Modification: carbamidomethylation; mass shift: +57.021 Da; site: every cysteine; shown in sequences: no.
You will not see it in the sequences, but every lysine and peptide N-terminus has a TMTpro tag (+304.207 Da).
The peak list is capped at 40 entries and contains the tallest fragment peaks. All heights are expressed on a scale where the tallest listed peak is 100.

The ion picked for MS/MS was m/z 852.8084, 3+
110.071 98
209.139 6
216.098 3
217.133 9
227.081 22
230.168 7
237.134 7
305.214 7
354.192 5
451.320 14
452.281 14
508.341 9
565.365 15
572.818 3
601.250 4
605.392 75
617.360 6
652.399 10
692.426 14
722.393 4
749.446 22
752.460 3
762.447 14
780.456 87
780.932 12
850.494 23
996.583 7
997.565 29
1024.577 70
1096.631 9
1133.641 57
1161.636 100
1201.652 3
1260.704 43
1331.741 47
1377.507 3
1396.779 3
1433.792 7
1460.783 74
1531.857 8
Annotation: y1 +K at 451.320 | y2 +G at 508.341 | y3 +P at 605.392 | y4 +S at 692.426 | y5 +G at 749.446 | y6 +T at 850.494 | y7 +F at 997.565 | y8 +V at 1096.631 | b1 +F at 452.281 | b2 +L at 565.365 | b3 +S at 652.399 | b4 +Q at 780.456 | b6 +PF at 1024.577 | b7 +H at 1161.636 | b8 +V at 1260.704 | b9 +A at 1331.741 | b10 +E at 1460.783 | b4-H2O at 762.447 | a4 at 752.460 | a6 at 996.583 | a7 at 1133.641 | internal HV-CO at 209.139 | internal SQ at 216.098 | internal HV at 237.134 | imm H at 110.071 | cleaved tag at 305.214
Putative peptide: FLSQPFHVAEVFTGSPGK (99%)
Modifications: only the fixed ones
Precursor mass error: +0.0 ppm
Share of listed intensity explained: 90%
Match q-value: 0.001
Precursor neutral mass: 2555.403 Da
Order not fixed by the main ion series: P5-F6

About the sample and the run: Digestion of the proteins employed trypsin. Instrument used: Orbitrap Exploris 480. The software merged each recognised isotope cluster into one peak at charge 1.